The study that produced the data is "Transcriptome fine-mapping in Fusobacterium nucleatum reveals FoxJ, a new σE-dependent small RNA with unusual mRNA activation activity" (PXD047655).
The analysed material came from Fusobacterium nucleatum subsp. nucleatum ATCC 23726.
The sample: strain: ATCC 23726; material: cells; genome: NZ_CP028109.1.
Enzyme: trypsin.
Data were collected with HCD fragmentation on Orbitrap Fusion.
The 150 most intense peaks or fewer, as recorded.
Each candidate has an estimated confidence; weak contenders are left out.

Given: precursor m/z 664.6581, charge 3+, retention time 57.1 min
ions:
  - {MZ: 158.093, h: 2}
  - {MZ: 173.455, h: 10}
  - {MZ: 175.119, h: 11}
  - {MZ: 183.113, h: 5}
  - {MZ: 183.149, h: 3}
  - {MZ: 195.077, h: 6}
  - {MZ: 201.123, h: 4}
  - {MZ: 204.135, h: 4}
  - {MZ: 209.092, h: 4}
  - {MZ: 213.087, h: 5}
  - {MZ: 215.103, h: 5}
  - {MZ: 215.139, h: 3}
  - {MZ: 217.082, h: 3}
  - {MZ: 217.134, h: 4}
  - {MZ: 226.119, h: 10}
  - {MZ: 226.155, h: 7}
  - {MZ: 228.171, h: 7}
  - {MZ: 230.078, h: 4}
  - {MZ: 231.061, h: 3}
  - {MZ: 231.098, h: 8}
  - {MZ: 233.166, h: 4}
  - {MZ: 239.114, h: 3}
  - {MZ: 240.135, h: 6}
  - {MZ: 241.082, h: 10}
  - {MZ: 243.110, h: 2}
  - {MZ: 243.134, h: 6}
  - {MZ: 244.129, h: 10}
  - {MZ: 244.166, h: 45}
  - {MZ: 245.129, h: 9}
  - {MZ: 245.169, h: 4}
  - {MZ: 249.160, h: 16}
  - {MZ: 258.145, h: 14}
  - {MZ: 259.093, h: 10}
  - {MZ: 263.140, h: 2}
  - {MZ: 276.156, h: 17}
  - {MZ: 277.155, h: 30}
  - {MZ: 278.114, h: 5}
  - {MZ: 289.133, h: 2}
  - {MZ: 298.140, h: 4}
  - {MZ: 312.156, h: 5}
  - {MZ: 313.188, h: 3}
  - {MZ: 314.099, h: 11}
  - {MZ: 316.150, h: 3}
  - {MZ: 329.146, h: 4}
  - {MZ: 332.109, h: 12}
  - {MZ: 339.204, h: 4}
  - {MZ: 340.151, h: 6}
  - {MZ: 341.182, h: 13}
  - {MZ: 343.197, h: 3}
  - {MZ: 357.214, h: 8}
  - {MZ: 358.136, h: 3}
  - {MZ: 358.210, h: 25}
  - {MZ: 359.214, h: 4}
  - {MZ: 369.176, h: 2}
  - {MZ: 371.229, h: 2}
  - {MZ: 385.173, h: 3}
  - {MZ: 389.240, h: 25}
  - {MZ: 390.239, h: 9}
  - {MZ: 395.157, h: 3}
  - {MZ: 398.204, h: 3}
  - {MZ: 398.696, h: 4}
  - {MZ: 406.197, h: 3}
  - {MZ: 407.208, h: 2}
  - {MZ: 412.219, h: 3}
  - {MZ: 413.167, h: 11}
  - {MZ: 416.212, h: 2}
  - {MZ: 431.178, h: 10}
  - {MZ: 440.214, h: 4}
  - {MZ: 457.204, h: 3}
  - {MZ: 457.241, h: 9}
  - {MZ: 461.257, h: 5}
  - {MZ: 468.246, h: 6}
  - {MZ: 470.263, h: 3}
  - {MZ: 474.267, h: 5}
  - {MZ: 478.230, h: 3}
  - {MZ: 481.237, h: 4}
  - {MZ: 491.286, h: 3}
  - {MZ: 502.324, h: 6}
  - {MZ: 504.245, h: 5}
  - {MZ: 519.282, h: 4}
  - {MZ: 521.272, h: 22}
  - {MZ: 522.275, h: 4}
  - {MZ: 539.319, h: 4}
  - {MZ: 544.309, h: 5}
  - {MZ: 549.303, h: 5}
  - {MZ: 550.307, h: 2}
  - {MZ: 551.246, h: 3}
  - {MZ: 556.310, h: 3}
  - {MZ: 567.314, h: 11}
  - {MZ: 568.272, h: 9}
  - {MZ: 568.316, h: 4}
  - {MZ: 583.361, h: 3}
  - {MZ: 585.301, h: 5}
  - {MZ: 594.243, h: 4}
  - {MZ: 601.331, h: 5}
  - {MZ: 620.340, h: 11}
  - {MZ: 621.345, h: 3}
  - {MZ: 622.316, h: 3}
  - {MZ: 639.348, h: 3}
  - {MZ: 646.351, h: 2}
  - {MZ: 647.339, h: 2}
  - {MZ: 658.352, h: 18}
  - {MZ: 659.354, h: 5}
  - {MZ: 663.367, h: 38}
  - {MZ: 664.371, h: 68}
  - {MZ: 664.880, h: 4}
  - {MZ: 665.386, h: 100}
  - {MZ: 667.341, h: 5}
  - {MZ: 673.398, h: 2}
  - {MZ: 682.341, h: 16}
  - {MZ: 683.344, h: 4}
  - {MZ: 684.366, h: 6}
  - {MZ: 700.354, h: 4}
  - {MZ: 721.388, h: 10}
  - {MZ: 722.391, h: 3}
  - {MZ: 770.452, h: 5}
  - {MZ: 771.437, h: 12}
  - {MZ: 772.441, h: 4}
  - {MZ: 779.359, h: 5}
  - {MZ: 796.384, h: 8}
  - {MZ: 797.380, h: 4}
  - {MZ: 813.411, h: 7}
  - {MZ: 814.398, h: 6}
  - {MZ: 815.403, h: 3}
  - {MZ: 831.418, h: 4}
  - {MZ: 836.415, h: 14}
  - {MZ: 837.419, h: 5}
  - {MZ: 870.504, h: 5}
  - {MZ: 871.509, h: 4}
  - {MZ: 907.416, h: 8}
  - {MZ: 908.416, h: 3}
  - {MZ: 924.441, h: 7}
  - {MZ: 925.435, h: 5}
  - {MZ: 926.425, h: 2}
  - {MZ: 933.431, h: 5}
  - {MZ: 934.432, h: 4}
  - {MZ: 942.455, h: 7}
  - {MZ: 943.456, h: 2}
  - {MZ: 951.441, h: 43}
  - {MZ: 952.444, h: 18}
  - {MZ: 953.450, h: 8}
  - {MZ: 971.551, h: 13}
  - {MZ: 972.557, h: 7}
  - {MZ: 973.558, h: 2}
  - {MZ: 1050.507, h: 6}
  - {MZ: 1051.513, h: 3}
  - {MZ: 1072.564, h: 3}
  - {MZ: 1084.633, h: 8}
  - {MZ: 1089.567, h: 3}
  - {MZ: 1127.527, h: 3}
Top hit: EEVKVDNQVDDTVYNPK (almost certain)
Mods: none
Formula: C85H134N22O33
Theoretical neutral mass: 1990.9484 Da
Matched intensity: 39%
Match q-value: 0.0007
Precursor neutral mass: 1990.952 Da
Order not shown by the fragments: V3-D6, P16-K17
Annotated peaks:
226.155	y2-H2O
231.098	a2
241.082	b2-H2O
244.166	y2
245.169	y2 isotope
259.093	b2
298.140	internal DTV-H2O
314.099	internal DDT-H2O
316.150	internal DTV
329.146	internal VDN
332.109	internal DDT
339.204	internal EVK-H2O
340.151	b3-H2O
341.182	y3-NH3
343.197	internal KVD
357.214	internal EVK
358.136	internal DNQ
358.210	y3
359.214	y3 isotope
398.696	b7-H2O^2+
431.178	internal VDDT
457.204	internal VDNQ
457.241	internal KVDN
468.246	b4-H2O
478.230	internal TVYN
504.245	y4-NH3
521.272	y4
522.275	y4 isotope
567.314	b5-H2O
568.316	b5-H2O isotope
620.340	y5
621.345	y5 isotope
682.341	b6-H2O
683.344	b6-H2O isotope
700.354	b6
721.388	y6
722.391	y6 isotope
796.384	b7-H2O
797.380	b7-H2O isotope
814.398	b7
815.403	b7 isotope
836.415	y7
837.419	y7 isotope
924.441	b8-H2O
933.431	y8-H2O
934.432	y8-H2O isotope
942.455	b8
943.456	b8 isotope
951.441	y8
952.444	y8 isotope
953.450	y8 2nd isotope
1050.507	y9
1051.513	y9 isotope